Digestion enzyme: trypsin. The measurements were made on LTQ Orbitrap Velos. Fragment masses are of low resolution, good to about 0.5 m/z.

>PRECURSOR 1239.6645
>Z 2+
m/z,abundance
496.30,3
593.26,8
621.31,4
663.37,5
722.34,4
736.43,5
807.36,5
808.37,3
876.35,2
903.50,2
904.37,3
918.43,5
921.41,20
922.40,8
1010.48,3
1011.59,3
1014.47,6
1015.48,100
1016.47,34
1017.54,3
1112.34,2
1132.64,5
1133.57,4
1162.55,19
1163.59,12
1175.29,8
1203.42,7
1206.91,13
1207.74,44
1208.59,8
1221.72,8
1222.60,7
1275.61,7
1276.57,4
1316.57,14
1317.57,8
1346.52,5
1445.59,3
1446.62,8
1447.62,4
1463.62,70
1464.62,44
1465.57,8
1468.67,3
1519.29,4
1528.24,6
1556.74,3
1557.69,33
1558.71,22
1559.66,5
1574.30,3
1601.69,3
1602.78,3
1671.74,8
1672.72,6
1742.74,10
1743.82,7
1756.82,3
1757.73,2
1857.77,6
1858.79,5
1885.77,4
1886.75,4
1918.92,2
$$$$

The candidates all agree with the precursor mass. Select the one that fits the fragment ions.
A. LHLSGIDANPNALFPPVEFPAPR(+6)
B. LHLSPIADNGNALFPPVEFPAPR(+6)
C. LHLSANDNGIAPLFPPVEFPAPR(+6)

The answer is A. Matched b and y ions stand at 22 for A, 14 for B and 15 for C.

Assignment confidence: 0.99
Explained peaks:
ion	m/z
y(6)	722.34
y(8)	918.43
y(9)	1015.48
y(10)	1162.55
y(11)	1275.61
y(12)	1346.52
y(14)	1557.69
y(15)	1671.74
y(16)	1742.74
y(17)	1857.77
y(19)^2	1014.47
b(6)	621.31
b(7)	736.43
b(8)	807.36
b(9)	921.41
b(12)	1203.42
b(13)	1316.57
b(14)	1463.62
b(17)	1756.82
b(18)	1885.77
b(9)-H2O	903.50
b(9)-NH3	904.37
b(14)-H2O	1445.59
b(14)-NH3	1446.62
b(8)+i	808.37
b(9)+i	922.40
y(9)+i	1016.47
y(10)+i	1163.59
y(11)+i	1276.57
b(13)+i	1317.57
b(14)-NH3+i	1447.62
b(14)+i	1464.62
y(14)+i	1558.71
y(15)+i	1672.72
y(16)+i	1743.82
b(17)+i	1757.73
y(17)+i	1858.79
b(18)+i	1886.75